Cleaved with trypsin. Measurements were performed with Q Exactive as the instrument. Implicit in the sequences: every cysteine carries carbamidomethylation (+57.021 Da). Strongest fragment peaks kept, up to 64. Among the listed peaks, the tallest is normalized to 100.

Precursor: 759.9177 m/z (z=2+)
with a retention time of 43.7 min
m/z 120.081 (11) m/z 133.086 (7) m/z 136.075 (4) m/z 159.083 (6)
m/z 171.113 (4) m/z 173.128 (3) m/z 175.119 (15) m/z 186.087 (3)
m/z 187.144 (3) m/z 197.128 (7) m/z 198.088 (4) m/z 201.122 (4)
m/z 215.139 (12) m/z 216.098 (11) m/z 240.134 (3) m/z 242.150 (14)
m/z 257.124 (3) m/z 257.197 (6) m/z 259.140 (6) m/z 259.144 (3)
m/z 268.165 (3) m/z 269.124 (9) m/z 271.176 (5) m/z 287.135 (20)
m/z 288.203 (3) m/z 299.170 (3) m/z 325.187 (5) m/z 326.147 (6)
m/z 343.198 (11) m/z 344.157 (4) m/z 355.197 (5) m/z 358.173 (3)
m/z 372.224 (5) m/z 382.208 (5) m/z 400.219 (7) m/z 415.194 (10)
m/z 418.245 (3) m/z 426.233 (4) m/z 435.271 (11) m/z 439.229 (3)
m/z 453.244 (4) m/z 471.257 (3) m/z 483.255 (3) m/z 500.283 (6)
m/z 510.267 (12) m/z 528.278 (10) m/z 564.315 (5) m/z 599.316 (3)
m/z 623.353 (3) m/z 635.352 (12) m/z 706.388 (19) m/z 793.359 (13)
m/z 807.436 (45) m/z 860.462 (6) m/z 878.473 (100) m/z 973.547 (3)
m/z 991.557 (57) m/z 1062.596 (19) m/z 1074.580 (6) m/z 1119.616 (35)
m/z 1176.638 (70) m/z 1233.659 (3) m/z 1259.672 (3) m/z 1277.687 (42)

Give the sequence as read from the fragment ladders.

The precursor has m/z 759.9177 and charge 2+, which gives a neutral mass of 1517.821 Da.

y ladder, read from the C-terminal end, beginning with water plus a proton (19.018):
y1 175.119: +156.101 = R
y2 288.203: +113.084 = L/I
y3 435.271: +147.068 = F
y4 564.315: +129.044 = E
y5 635.352: +71.037 = A
y6 706.388: +71.036 = A
y7 807.436: +101.048 = T
y8 878.473: +71.037 = A
y9 991.557: +113.084 = L/I
y10 1062.596: +71.039 = A
y11 1119.616: +57.020 = G
y12 1176.638: +57.022 = G
y13 1277.687: +101.049 = T
From the last y ion to the whole peptide (MH+): 241.14 = a gap that may be L/I + Q (this step gives no order)

Stepping through the b ions from the N-terminus, beginning from a proton (1.007):
b ion 242.150: +241.143 = a gap that may be L/I + Q (this step gives no order)
b ion 343.198: +101.048 = T
b ion 400.219: +57.021 = G
b ion 528.278: +128.059 = a gap that may be Q, or A + G (this step gives no order)

These singly charged ions give only part of the sequence: [241.143 Da]TGGALATAAEFLR. I and L are not distinguished.

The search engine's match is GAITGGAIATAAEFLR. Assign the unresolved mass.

The gap of 241.143 is GAI, calculated 241.143.
Total: 1517.820 Da calculated, 1517.821 Da from the precursor.

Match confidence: confident
Peak assignments: 120.081 -> imm F, 175.119 -> y1, 186.087 -> internal GGA, 187.144 -> internal IT-CO, 197.128 -> internal IT-H2O, 198.088 -> internal TGG-H2O, 215.139 -> internal IT, 216.098 -> internal TGG, 242.150 -> b3, 271.176 -> y2-NH3, 287.135 -> internal TGGA, 288.203 -> y2, 299.170 -> internal GGAI, 325.187 -> b4-H2O, 343.198 -> b4, 372.224 -> a5, 382.208 -> b5-H2O, 400.219 -> b5, 418.245 -> y3-NH3, 435.271 -> y3, 439.229 -> b6-H2O, 500.283 -> a7, 510.267 -> b7-H2O, 528.278 -> b7, 564.315 -> y4, 623.353 -> b8-H2O, 635.352 -> y5, 706.388 -> y6, 807.436 -> y7, 860.462 -> y8-H2O, 878.473 -> y8, 973.547 -> y9-H2O, 991.557 -> y9, 1062.596 -> y10, 1119.616 -> y11, 1176.638 -> y12, 1259.672 -> y13-H2O, 1277.687 -> y13